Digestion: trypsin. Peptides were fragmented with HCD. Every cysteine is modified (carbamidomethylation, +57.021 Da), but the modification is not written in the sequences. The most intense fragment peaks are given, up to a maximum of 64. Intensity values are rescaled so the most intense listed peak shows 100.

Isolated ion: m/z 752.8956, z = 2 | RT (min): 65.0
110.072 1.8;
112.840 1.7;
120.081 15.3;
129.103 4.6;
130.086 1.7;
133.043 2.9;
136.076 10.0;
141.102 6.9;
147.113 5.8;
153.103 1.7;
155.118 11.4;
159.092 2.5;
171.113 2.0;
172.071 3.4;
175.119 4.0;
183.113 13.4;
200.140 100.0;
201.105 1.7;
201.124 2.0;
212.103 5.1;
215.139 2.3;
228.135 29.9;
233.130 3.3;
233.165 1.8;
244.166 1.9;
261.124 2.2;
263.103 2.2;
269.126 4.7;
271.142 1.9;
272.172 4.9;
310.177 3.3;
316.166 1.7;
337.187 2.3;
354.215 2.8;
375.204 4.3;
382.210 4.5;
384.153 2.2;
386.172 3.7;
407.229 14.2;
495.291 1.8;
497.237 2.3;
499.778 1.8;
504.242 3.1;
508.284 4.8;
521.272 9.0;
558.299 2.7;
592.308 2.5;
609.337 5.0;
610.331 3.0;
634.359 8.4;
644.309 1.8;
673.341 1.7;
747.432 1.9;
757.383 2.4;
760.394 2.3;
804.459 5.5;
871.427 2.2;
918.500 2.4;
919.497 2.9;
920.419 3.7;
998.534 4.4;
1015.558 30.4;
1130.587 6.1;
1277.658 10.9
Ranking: {"NIFDPNGILNPYK": 0.99}
Modified residues: none | Chemical formula: C70H105N17O20 | Calculated mass: 1503.7722 Da | Matched intensity: 76% | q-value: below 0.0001
Peak annotations:
147.11,y1 +K
310.18,y2 +Y
407.23,y3 +P
521.27,y4 +N
634.36,y5 +L
747.43,y6 +I
804.46,y7 +G
918.50,y8 +N
1015.56,y9 +P
508.28,y9^2
1130.59,y10 +D
1277.66,y11 +F
228.14,b2 +NI
375.20,b3 +F
871.43,b8
129.10,y1-H2O
130.09,y1-NH3
504.24,y4-NH3
998.53,y9-NH3
200.14,a2
171.11,int GI
172.07,int NG
212.10,int PN
233.13,int PY-CO
261.12,int PY
263.10,int FD
269.13,int PNG
382.21,int PNGI
384.15,int DPNG
495.29,int PNGIL
609.34,int PNGILN
120.08,immonium F
136.08,immonium Y